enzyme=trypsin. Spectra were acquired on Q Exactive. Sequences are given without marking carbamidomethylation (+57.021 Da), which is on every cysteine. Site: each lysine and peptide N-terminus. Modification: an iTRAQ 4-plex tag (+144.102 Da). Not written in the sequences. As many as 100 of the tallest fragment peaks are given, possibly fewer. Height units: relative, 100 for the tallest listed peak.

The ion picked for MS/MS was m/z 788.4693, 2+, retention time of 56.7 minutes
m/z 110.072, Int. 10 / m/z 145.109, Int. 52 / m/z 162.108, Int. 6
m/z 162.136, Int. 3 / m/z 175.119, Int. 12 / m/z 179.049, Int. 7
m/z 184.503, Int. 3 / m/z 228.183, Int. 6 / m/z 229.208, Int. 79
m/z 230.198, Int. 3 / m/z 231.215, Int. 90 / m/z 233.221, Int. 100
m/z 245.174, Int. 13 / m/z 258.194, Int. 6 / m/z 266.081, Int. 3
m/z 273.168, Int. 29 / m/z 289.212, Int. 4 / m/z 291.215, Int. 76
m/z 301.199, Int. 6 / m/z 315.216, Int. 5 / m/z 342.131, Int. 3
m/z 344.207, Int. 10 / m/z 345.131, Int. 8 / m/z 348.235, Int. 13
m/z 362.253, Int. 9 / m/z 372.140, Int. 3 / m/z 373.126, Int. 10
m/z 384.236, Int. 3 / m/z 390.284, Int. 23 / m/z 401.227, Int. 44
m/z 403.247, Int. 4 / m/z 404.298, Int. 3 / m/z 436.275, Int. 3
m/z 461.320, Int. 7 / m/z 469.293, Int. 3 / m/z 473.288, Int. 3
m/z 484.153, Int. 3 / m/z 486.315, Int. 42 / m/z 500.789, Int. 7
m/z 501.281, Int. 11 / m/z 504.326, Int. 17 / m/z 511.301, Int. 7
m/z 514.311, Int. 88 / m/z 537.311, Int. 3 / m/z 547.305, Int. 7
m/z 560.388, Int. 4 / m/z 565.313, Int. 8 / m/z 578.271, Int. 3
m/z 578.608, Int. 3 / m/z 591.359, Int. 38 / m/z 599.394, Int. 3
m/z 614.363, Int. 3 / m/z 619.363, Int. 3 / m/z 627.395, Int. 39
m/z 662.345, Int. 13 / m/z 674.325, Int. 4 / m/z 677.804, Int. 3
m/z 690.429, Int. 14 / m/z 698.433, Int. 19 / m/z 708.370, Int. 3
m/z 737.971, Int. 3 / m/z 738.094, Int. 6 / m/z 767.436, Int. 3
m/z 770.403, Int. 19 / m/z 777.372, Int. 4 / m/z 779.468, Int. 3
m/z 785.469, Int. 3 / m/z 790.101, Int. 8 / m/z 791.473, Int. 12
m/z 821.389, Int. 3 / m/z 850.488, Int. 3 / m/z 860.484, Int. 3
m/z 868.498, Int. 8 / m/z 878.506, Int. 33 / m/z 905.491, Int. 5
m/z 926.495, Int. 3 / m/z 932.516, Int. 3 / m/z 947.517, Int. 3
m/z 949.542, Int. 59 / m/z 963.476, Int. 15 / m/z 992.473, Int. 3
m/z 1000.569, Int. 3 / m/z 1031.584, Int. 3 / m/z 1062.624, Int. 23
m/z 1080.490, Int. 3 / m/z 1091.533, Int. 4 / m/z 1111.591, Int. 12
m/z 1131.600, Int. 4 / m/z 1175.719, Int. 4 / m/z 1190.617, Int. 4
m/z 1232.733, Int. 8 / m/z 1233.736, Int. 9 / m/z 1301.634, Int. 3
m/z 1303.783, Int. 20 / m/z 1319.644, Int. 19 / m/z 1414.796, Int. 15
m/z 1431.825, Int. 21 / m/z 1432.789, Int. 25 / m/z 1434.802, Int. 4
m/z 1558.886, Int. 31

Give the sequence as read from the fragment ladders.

The precursor, m/z 788.4693 with charge state 2+, has neutral mass 1574.924 Da.

Starting from water plus a proton (19.018), the y series reads from the C-terminus:
y1 291.215: +272.197 = K(+144.10)
y2 390.284: +99.069 = V
y3 504.326: +114.042 = N
y4 591.359: +87.033 = S
y5 690.429: +99.070 = V
y6 791.473: +101.044 = T
y7 878.506: +87.033 = S
y8 949.542: +71.036 = A
y9 1062.624: +113.082 = L/I
y10 1175.719: +113.095 = L/I
y11 1232.733: +57.014 = G
Going from the last y ion to the whole peptide (MH+): 343.20 = a gap that fits A + Q, after taking off the terminal +144.10 (order open)

We read the b series from the N-terminus, starting from a proton (1.007):
b1 273.168: +272.161 = Q with the terminal +144.10
b2 344.207: +71.039 = A
b3 401.227: +57.020 = G
b4 514.311: +113.084 = L/I
b5 627.395: +113.084 = L/I
b6 698.433: +71.038 = A
b7 785.469: +87.036 = S

Result: QAGLIASTVSNVK, 1574.924 Da (calculated). The ladders do not distinguish L from I.

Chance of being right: 99%
Fragment ions:
514.311,b4
291.215,y1
949.542,y8
145.109,cleaved tag
401.227,b3
486.315,y3-H2O
627.395,b5
591.359,y4
878.506,y7
273.168,b1
1062.624,y9
390.284,y2
698.433,b6
504.326,y3
690.429,y5
245.174,a1
791.473,y6
344.207,b2
1233.736,y11 M+1
868.498,b8-H2O
1232.733,y11
1175.719,y10
785.469,b7
779.468,parent-H2O++
932.516,y8-NH3